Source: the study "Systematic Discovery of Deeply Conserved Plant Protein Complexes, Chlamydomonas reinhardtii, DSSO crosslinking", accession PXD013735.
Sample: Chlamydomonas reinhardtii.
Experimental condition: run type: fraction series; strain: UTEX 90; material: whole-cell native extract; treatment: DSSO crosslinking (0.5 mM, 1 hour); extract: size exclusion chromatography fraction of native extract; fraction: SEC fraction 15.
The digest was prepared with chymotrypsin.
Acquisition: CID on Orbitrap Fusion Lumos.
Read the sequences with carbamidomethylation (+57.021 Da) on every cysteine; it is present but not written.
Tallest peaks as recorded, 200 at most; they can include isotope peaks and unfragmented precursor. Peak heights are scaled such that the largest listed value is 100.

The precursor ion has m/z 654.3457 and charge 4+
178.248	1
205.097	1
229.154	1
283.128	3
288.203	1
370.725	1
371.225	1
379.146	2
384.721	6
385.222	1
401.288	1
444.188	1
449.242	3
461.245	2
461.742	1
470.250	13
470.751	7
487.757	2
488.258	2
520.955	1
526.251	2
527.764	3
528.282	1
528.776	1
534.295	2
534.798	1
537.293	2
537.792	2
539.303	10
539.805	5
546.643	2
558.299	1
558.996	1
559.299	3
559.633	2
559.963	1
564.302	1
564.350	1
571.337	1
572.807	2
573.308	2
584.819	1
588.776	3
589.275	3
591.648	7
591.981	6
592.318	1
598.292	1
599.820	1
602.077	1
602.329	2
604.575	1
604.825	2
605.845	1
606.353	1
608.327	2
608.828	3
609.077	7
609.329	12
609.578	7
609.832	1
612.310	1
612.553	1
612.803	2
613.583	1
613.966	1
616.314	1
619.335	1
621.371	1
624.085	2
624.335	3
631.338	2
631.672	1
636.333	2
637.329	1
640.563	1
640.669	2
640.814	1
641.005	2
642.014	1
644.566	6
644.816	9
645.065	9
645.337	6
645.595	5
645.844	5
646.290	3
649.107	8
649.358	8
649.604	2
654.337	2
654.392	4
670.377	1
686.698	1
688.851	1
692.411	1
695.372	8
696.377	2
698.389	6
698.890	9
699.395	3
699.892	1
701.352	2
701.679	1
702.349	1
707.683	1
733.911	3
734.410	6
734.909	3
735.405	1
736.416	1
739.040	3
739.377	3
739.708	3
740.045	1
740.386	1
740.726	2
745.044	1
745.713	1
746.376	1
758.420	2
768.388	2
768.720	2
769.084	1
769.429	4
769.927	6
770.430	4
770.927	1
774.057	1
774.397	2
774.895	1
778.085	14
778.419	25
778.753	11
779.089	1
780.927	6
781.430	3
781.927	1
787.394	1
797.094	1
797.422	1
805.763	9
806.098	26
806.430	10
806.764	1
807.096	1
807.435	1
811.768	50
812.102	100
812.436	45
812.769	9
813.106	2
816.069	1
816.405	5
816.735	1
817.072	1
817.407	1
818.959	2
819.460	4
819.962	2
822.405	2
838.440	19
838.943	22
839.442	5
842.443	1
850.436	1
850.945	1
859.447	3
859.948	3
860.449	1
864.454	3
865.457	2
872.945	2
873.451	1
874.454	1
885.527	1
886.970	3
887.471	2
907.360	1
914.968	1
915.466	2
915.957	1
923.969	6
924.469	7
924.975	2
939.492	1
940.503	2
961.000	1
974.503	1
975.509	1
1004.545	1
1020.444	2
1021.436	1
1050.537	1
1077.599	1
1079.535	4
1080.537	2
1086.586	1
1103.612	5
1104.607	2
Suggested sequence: ATRTQPIEGLTAHLADPFGKNITY
Confidence: 90%
Theoretical neutral mass: 2613.3551 Da
Cleavages seen: 11 of 23
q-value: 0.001
Peak identities:
y2+	283.128
b7++	384.721
b7++ M+1	385.222
b8++	449.242
y8-H2O++	461.245
y8++	470.250
y8++ M+1	470.751
b15+++	520.955
y9++	527.764
b10++	534.295
b10++ M+1	534.798
b5+	558.299
b16+++	559.299
b16+++ M+1	559.633
b16+++ M+2	559.963
b11++	584.819
b17+++	591.648
b17+++ M+1	591.981
b17+++ M+2	592.318
y17+++	616.314
b18+++	640.669
b18+++ M+1	641.005
y6+	695.372
y6+ M+1	696.377
y14++	774.397
y14++ M+1	774.895
b22+++	778.085
b22+++ M+1	778.419
b22+++ M+2	778.753
b22+++ M+3	779.089
b15++	780.927
b15++ M+1	781.430
b15++ M+2	781.927
b23+++	811.768
b23+++ M+1	812.102
b23+++ M+2	812.436
b23+++ M+3	812.769
b16++	838.440
b16++ M+1	838.943
b16++ M+2	839.442
y7+	842.443
y16-H2O++	850.436
y16-H2O++ M+1	850.945
y16++	859.447
y16++ M+1	859.948
y16++ M+2	860.449
b17++	886.970
b17++ M+1	887.471
y17-H2O++	914.968
y17-H2O++ M+1	915.466
y17++	923.969
y17++ M+1	924.469
y17++ M+2	924.975
y8+	939.492